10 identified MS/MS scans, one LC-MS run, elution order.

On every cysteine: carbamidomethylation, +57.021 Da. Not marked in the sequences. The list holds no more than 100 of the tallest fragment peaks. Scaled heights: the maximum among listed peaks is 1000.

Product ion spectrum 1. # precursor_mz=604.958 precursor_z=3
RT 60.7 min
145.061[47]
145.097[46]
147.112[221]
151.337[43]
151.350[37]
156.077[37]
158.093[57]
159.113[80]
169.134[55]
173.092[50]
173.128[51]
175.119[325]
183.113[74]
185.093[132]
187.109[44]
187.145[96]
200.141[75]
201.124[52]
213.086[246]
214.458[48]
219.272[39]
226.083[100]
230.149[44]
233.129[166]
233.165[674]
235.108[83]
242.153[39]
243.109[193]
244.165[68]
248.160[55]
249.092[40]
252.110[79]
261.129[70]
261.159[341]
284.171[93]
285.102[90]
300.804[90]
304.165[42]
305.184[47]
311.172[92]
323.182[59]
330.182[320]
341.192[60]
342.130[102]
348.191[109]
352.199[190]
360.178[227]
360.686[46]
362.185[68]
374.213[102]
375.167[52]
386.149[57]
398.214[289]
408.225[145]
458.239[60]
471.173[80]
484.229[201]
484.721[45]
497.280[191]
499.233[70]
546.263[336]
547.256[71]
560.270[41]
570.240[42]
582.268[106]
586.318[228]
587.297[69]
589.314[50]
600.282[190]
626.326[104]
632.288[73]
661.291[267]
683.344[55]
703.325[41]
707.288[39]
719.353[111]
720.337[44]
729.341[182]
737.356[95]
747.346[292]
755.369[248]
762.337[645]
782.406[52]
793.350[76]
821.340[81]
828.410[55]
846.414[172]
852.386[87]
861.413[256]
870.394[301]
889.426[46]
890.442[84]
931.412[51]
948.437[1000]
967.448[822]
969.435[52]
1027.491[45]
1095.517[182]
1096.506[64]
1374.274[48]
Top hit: TIHM[Oxidation]TFVPDEEVGGHK, probability 99%
Assignments: 147.112 -> y1, 187.145 -> a2, 252.110 -> int(GGH), 284.171 -> y2, 323.182 -> y3-H2O, 330.182 -> int(TFV-H2O), 341.192 -> y3, 342.130 -> int(PDE), 348.191 -> int(TFV), 352.199 -> b3, 386.149 -> int(HM[Oxidation]T), 398.214 -> y4, 471.173 -> int(PDEE), 484.229 -> y9²⁺, 497.280 -> y5, 499.233 -> b4, 570.240 -> int(PDEEV), 582.268 -> b5-H2O, 600.282 -> b5, 626.326 -> y6, 719.353 -> a6, 729.341 -> b6-H2O, 737.356 -> y7-H2O, 747.346 -> b6, 755.369 -> y7, 828.410 -> b7-H2O, 846.414 -> b7, 852.386 -> y8-H2O, 870.394 -> y8, 967.448 -> y9

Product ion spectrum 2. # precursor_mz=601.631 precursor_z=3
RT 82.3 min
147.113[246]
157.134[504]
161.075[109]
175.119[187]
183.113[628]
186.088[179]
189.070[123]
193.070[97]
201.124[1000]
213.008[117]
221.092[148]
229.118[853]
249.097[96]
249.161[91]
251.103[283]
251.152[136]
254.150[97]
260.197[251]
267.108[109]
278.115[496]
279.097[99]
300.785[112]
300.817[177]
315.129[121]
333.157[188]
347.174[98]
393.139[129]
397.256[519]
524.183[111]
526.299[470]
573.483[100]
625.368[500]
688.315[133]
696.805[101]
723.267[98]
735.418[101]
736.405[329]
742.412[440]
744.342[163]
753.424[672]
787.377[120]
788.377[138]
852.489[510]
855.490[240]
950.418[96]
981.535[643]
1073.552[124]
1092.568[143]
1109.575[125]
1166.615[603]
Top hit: LDYGGMGQEVQVEHIK, probability 99%
Assignments: 147.113 -> y1, 161.075 -> int(GM-CO), 186.088 -> int(GQ), 189.070 -> int(GM), 201.124 -> a2, 221.092 -> int(YG), 229.118 -> b2, 249.097 -> int(EH-H2O), 251.103 -> int(DY-CO), 251.152 -> int(HI), 260.197 -> y2, 267.108 -> int(EH), 278.115 -> int(YGG), 279.097 -> int(DY), 315.129 -> int(GQE), 393.139 -> int(DYGG), 397.256 -> y3, 526.299 -> y4, 625.368 -> y5, 735.418 -> y6-H2O, 736.405 -> y6-NH3, 753.424 -> y6, 852.489 -> y7, 981.535 -> y8, 1092.568 -> y9-NH3, 1166.615 -> y10

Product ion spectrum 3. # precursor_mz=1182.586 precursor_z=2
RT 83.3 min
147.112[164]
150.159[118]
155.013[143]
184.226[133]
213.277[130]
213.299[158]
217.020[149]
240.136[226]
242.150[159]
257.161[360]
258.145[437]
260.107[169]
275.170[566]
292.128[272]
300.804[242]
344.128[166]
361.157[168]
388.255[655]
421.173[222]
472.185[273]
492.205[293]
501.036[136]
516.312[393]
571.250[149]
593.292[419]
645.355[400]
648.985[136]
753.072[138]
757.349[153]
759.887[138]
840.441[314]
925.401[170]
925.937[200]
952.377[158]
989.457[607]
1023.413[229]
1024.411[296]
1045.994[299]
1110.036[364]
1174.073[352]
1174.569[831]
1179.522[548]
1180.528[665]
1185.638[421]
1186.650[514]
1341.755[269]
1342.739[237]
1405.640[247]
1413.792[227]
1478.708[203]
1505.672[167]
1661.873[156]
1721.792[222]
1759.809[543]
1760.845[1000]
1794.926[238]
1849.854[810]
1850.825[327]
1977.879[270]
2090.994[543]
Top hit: [Gln->pyro-Glu]-QTMQVDEHARPQTTLEQLQK, probability 99%
Assignments: 147.112 -> y1, 257.161 -> y2-H2O, 258.145 -> y2-NH3, 275.170 -> y2, 344.128 -> b3, 388.255 -> y3, 472.185 -> b4, 516.312 -> y4, 571.250 -> b5, 645.355 -> y5, 952.377 -> b8, 1023.413 -> b9, 1174.073 -> precursor-NH3²⁺, 1174.569 -> precursor-NH3²⁺ iso1, 1179.522 -> b10, 1180.528 -> b10 iso1, 1185.638 -> y10, 1186.650 -> y10 iso1, 1341.755 -> y11, 1505.672 -> b13, 1661.873 -> y14-NH3

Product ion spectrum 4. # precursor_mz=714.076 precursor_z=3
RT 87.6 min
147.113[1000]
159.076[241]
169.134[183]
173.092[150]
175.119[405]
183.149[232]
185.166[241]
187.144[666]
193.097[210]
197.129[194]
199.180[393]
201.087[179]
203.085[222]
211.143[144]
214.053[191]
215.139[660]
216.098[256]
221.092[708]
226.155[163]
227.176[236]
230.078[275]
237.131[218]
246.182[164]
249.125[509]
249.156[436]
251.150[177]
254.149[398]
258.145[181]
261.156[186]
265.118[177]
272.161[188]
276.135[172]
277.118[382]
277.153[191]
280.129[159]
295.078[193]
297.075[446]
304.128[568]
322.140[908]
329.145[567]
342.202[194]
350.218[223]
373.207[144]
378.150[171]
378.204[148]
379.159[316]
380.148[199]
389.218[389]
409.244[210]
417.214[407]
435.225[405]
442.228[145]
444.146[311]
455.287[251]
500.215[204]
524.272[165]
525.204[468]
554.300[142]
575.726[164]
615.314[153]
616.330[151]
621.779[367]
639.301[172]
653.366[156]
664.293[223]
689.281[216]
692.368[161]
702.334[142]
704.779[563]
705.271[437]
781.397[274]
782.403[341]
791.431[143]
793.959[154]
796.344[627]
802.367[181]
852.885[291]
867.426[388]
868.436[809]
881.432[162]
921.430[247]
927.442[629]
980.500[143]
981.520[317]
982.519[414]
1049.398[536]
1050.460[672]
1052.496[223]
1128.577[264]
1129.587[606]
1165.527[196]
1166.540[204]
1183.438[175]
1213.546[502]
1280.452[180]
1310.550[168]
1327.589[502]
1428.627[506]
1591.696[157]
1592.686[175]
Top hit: NDVILHVLPLHHVHGVVNK, probability 90%
Assignments: 147.113 -> y1, 230.078 -> b2, 261.156 -> y2, 329.145 -> b3, 442.228 -> b4, 653.366 -> y6, 692.368 -> b6, 791.431 -> b7

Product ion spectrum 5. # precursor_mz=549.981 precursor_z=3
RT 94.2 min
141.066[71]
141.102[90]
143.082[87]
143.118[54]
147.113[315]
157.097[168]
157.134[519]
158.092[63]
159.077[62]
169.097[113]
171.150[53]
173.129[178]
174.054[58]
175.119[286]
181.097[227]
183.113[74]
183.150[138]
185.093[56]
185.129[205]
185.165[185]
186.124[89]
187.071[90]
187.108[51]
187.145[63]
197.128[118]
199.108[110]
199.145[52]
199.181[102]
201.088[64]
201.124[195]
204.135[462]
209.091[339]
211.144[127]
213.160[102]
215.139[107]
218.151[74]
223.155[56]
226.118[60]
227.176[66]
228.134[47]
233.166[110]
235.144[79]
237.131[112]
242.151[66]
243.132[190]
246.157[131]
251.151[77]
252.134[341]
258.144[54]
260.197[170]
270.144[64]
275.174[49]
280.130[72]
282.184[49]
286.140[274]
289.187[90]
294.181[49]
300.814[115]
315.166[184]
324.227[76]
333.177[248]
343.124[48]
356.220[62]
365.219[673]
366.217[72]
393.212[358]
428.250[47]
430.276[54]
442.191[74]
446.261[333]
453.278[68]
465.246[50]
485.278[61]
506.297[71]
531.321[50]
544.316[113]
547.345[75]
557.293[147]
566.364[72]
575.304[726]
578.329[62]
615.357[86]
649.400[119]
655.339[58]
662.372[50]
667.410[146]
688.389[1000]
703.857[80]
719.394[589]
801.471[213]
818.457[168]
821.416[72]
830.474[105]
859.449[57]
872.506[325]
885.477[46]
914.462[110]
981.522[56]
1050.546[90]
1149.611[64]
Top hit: NKPLITYVGDSTVLK, probability 99%
Assignments: 147.113 -> y1, 226.118 -> b2-NH3, 260.197 -> y2, 275.174 -> b5-NH3²⁺, 453.278 -> b4, 485.278 -> b9-NH3²⁺, 547.345 -> y5, 566.364 -> b5, 649.400 -> b6-H2O, 662.372 -> y6, 667.410 -> b6, 719.394 -> y7, 818.457 -> y8, 830.474 -> b7, 981.522 -> y9
Probably mixed in: EPALLELEGK, 2+, precursor 549.81. Ions: 204.135 -> y2, 333.177 -> y3, 446.261 -> y4, 575.304 -> y5, 688.389 -> y6, 801.471 -> y7, 872.506 -> y8

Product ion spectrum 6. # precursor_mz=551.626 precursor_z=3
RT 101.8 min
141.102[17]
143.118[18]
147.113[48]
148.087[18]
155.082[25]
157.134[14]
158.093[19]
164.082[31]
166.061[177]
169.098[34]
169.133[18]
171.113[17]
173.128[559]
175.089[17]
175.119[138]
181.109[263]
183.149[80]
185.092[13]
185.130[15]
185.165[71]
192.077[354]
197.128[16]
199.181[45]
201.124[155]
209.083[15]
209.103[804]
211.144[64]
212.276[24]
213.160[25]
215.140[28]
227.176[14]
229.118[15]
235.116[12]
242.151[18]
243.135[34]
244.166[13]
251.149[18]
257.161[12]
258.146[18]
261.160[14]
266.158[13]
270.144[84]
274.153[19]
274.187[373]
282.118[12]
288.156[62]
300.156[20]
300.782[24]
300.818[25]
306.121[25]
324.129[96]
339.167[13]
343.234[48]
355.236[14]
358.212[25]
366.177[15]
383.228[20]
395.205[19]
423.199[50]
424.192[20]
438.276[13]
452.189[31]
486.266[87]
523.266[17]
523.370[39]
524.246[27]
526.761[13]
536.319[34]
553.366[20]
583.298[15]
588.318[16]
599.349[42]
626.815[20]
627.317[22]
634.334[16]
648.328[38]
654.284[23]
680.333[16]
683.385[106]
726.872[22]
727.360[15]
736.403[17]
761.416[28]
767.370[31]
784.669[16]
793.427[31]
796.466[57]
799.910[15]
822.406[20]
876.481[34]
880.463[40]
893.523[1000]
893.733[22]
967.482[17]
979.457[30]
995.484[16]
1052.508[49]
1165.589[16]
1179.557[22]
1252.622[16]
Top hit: SLSLSLGDSGHLPDVR, probability 99%
Assignments: 158.093 -> y1-NH3, 173.128 -> a2, 175.119 -> y1, 201.124 -> b2, 257.161 -> y2-NH3, 258.146 -> int(SLG), 270.144 -> b3-H2O, 274.187 -> y2, 282.118 -> int(SGH), 288.156 -> b3, 383.228 -> b4-H2O, 395.205 -> int(SGHL), 486.266 -> y4, 526.761 -> y10²⁺, 583.298 -> y11²⁺, 599.349 -> y5, 626.815 -> y12²⁺, 627.317 -> y12²⁺ iso1, 726.872 -> y14²⁺, 736.403 -> y6, 793.427 -> y7, 880.463 -> y8, 995.484 -> y9, 1052.508 -> y10, 1165.589 -> y11, 1252.622 -> y12
Probably mixed in: AHPLFTFLR, 2+, precursor 551.31. Ions: 209.103 -> b2, 536.319 -> y4, 683.385 -> y5, 796.466 -> y6, 893.523 -> y7

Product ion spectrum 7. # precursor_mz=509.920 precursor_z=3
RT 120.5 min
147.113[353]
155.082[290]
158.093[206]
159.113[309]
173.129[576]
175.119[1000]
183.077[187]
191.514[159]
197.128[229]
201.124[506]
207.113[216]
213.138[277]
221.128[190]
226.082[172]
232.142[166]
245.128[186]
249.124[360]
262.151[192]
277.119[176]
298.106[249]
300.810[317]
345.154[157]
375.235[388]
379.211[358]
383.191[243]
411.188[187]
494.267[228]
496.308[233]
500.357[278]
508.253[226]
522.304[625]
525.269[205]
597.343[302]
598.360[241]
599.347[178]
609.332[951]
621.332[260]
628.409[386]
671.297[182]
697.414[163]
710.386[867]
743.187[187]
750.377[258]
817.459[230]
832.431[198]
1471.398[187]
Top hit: EADIQNFTSFISR, probability 99%
Assignments: 158.093 -> y1-NH3, 175.119 -> y1, 183.077 -> b2-H2O, 245.128 -> y2-NH3, 262.151 -> y2, 298.106 -> b3-H2O, 375.235 -> y3, 411.188 -> b4-H2O, 522.304 -> y4, 609.332 -> y5, 671.297 -> b6, 710.386 -> y6
Probably mixed in: HSTQIHSPVAIIELEFGR, 4+, precursor 509.27. Ions: 232.142 -> y2, 379.211 -> y3, 508.253 -> y4, 621.332 -> y5, 750.377 -> y6

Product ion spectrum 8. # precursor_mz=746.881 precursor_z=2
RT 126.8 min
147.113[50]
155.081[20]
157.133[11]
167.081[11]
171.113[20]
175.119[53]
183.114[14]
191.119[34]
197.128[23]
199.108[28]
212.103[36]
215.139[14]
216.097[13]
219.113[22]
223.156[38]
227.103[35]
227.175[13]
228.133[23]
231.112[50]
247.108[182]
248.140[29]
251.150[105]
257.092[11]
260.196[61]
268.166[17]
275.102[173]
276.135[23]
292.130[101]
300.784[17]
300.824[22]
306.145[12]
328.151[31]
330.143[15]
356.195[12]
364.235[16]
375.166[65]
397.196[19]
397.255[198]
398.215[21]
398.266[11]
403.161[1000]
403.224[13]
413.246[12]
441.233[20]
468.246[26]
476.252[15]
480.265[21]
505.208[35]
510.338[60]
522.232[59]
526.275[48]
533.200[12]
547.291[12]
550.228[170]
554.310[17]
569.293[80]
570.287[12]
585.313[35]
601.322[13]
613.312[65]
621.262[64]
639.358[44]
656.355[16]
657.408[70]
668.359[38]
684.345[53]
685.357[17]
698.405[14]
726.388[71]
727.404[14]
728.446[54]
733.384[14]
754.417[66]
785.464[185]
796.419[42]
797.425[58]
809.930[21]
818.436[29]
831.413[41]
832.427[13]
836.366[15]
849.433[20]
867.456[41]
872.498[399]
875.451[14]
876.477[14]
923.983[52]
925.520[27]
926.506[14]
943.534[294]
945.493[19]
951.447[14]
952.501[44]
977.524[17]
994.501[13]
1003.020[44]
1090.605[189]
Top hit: [Gln->pyro-Glu]-QYQFASGAFLHIK, probability 99%
Assignments: 147.113 -> y1, 191.119 -> int(FA-CO), 216.097 -> int(ASG), 219.113 -> int(FA), 223.156 -> int(LH-CO), 247.108 -> a2, 248.140 -> int(QF-CO), 251.150 -> int(LH), 257.092 -> b2-H2O, 260.196 -> y2, 275.102 -> b2, 276.135 -> int(QF), 292.130 -> int(YQ), 306.145 -> int(FAS), 364.235 -> int(LHI), 375.166 -> a3, 397.255 -> y3, 398.215 -> int(FLH), 403.161 -> b3, 510.338 -> y4, 522.232 -> a4, 533.200 -> b4-NH3, 550.228 -> b4, 601.322 -> y11-NH3²⁺, 621.262 -> b5, 657.408 -> y5, 728.446 -> y6, 785.464 -> y7, 872.498 -> y8, 925.520 -> y9-H2O, 926.506 -> y9-NH3, 943.534 -> y9, 1090.605 -> y10

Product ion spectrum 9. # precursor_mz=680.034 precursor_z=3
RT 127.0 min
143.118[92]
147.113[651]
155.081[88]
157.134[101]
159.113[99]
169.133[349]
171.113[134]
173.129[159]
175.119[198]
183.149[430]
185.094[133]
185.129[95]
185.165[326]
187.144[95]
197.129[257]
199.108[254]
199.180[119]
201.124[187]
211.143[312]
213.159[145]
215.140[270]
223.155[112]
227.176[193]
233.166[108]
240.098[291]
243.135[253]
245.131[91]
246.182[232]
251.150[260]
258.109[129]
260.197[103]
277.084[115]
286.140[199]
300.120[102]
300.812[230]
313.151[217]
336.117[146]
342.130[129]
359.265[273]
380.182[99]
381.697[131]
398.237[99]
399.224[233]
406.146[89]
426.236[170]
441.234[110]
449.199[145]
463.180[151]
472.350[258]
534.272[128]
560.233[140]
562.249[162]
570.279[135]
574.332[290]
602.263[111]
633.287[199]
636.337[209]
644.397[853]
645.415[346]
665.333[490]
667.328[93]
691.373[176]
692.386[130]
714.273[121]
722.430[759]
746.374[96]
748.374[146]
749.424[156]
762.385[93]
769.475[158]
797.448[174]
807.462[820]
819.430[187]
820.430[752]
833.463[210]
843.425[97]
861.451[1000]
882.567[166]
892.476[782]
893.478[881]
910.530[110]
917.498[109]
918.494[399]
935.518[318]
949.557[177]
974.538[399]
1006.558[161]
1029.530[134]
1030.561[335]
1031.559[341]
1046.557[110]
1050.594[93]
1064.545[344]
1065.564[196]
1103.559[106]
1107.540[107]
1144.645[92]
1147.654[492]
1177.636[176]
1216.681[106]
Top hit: LKEM[Oxidation]FPVIEQYGDILVK, probability 98%
Assignments: 147.113 -> y1, 246.182 -> y2, 286.140 -> int(GDI), 336.117 -> int(YGD), 359.265 -> y3, 381.697 -> b6²⁺, 399.224 -> int(GDIL), 472.350 -> y4, 644.397 -> y6, 665.333 -> b5, 762.385 -> b6, 807.462 -> y7, 833.463 -> a7, 861.451 -> b7, 918.494 -> y8-NH3, 935.518 -> y8, 974.538 -> b8, 1046.557 -> y9-H2O, 1177.636 -> y10

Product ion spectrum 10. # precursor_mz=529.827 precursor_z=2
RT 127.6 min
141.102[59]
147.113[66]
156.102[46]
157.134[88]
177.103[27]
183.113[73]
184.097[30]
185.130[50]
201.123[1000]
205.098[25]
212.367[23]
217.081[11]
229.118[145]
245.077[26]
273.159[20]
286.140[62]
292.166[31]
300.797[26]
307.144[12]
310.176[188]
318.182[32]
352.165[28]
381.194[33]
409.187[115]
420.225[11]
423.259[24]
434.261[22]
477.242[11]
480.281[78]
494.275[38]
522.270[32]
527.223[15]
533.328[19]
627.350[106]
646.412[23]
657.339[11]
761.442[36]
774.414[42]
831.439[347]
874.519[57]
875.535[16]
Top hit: ALLDIVSSLK, probability 90%
Assignments: 147.113 -> y1, 157.134 -> a2, 185.130 -> b2, 434.261 -> y4, 533.328 -> y5, 646.412 -> y6, 761.442 -> y7, 874.519 -> y8
Probably mixed in: DLGFFGIYK, 2+, precursor 530.28. Ions: 229.118 -> b2, 286.140 -> b3, 310.176 -> y2, 423.259 -> y3, 480.281 -> y4, 627.350 -> y5, 774.414 -> y6, 831.439 -> y7

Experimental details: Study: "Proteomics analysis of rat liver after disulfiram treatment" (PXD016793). The sample was obtained from Rattus norvegicus. Sample conditions: strain: Sprague-Dawley; material: liver; treatment: disulfiram; dose: 100 mg/kg body weight; medium: standard diet; time: 12 weeks. The proteins had been digested by trypsin. The instrument in this experiment was Q Exactive; ions were fragmented by HCD.